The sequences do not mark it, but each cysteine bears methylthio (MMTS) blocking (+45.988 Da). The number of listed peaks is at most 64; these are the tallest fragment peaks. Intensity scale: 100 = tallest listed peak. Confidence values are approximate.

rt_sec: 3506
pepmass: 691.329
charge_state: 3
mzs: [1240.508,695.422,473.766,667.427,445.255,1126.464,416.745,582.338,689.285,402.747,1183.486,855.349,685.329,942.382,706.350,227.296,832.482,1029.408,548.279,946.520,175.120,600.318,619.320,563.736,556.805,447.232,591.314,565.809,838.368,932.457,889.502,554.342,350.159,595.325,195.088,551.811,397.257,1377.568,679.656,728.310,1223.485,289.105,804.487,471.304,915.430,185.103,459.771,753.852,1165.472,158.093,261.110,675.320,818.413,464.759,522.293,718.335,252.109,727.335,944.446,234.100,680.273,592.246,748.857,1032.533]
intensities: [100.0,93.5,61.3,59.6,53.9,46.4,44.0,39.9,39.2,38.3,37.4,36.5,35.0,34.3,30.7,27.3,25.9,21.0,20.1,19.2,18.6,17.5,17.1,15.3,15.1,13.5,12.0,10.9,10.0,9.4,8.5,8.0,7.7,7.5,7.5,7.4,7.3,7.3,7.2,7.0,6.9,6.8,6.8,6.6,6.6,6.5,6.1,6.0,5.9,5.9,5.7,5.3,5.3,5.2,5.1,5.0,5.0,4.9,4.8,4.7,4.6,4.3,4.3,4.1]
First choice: [+27.9949]-RVLGQLHGGPSSCSATGTNR (confidence 90%)
Modifications: formylation on the N-terminus
Chemical formula: C82H138N30O29S2
Share of listed intensity explained: 85%
Organism: Achromobacter lyticus
Observed mass: 2070.965 Da
Fragment annotation: y1-NH3 158.093 | y1 175.120 | b1 185.103 | int(HG) 195.088 | int(HGG) 252.109 | b3 397.257 | b7^2 416.745 | b8^2 445.255 | y4 447.232 | b9-H2O^2 464.759 | b9^2 473.766 | b10^2 522.293 | y5 548.279 | a5 554.342 | b11-H2O^2 556.805 | y11^2 563.736 | b11^2 565.809 | b5 582.338 | y12^2 592.246 | b12-H2O^2 600.318 | y6 619.320 | a6 667.427 | parent-H2O^3 685.329 | y14^2 689.285 | b6 695.422 | y7 706.350 | b14-H2O^2 718.335 | b14^2 727.335 | b15-H2O^2 753.852 | a7 804.487 | b7 832.482 | y17^2 838.368 | y8 855.349 | b8 889.502 | y9 942.382 | y19^2 944.446 | b9 946.520 | y10 1029.408 | y11 1126.464 | y12-H2O 1165.472 | y12 1183.486 | y13-NH3 1223.485 | y13 1240.508 | y14 1377.568

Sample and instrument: Derived from Arabidopsis thaliana. The sample: strain: Col-0; material: seedlings, 7-day-old; extract: streptavidin pull-down of biotinylated proteins, on-bead trypsin digest. Cleaved with trypsin. Tandem mass spectra were obtained on Orbitrap Exploris 480 by means of HCD fragmentation.